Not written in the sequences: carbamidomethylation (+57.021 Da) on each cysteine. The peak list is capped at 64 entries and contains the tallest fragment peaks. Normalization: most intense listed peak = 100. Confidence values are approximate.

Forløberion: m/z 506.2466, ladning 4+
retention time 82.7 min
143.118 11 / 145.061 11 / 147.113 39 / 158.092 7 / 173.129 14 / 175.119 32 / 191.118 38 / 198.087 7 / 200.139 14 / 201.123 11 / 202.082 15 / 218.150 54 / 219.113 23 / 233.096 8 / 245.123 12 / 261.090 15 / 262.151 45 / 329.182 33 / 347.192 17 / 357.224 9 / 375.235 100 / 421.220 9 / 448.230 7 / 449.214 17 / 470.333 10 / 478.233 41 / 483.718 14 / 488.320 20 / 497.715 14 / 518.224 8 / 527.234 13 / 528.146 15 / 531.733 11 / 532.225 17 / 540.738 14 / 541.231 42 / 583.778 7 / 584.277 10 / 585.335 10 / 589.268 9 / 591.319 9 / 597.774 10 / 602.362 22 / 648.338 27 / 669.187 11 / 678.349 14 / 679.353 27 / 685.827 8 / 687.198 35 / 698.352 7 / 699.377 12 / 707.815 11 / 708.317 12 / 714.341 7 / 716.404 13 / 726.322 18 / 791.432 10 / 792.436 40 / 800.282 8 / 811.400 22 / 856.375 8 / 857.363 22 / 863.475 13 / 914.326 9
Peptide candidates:
* QSIHYNMHSLYGLMEAK (confidence 0.99)
Mods: none | Precursor mass error: +3.7 ppm | Matched intensity: 38% | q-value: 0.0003 | From protein: Alpha glucosidase 2 (gaa2, A0A8C4NY26) | Residues: 600-616 | Species: Dicentrarchus labrax | Neutral mass: 2020.957 Da | Order taken from the database: Q1-I3, H4-L10
Annotation:
147.113 y1+
198.087 b2-H2O+
200.139 y2-H2O+
201.123 y2-NH3+
218.150 y2+
329.182 b3+
347.192 y3+
448.230 b4-H2O+
449.214 b4-NH3+
478.233 y4+
497.715 b8-NH3++
540.738 b9-H2O++
541.231 b9-NH3++
591.319 y5+
597.774 b10-NH3++
648.338 y6+
707.815 b12-NH3++
708.317 b12-NH3++ iso1
726.322 b6-NH3+
811.400 y7+
856.375 b7-H2O+
857.363 b7-NH3+

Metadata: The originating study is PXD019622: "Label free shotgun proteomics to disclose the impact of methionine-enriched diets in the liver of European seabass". Taxonomy: Dicentrarchus labrax. Sample details: material: liver; time: 85 days of feeding. The protease used was trypsin. Which instrument? Q Exactive.